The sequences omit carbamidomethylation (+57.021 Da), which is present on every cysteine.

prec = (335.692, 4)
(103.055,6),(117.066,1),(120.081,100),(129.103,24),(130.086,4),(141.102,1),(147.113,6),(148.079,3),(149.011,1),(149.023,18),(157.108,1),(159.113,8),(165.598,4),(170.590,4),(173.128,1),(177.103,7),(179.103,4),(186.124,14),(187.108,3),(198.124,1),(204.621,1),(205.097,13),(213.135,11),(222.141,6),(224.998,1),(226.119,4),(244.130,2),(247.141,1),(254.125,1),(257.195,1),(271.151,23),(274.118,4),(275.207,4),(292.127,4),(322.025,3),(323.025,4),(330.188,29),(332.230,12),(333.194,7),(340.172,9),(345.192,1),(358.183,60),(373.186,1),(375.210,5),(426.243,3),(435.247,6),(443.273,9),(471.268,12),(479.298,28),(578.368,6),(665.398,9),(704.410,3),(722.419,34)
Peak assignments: 147.11 = y1, 275.21 = y2, 332.23 = y3, 479.30 = y4, 578.37 = y5, 665.40 = y6, 722.42 = y7, 435.25 = y8^2, 271.15 = b2, 358.18 = b3, 471.27 = b4, 129.10 = y1-18, 130.09 = y1-17, 257.20 = y2-18, 704.41 = y7-18, 426.24 = y8-18^2, 254.13 = b2-17, 340.17 = b3-18, 170.59 = b3-18^2, 373.19 = b7-17^2, 330.19 = a3, 443.27 = a4, 159.11 = internal-SV-28, 177.10 = internal-FG-28, 186.12 = internal-GK, 187.11 = internal-SV, 205.10 = internal-FG, 226.12 = internal-GSV-18, 244.13 = internal-GSV, 274.12 = internal-FGS-18, 292.13 = internal-FGS, 333.19 = internal-FGK, 120.08 = immonium F
Candidate: RNSIFGSVFGKK (confidence 0.99)
Calculated mass: 1338.7408 Da
Explained intensity: 86%
Cleavages seen: 10 of 11
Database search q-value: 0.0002
Observed mass: 1338.739 Da
Stretches of unproven order: R1-N2

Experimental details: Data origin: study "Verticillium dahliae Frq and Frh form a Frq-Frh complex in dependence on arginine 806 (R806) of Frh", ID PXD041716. Sample: Verticillium dahliae JR2. Sample conditions: strain: JR2; material: mycelium; medium: simulated xylem medium; time: 2 days; extract: GFP pull-down eluate. Digestion enzyme: trypsin. Recorded on Q Exactive HF. Fragment peaks have been charge-reduced to 1+ wherever their charge could be determined.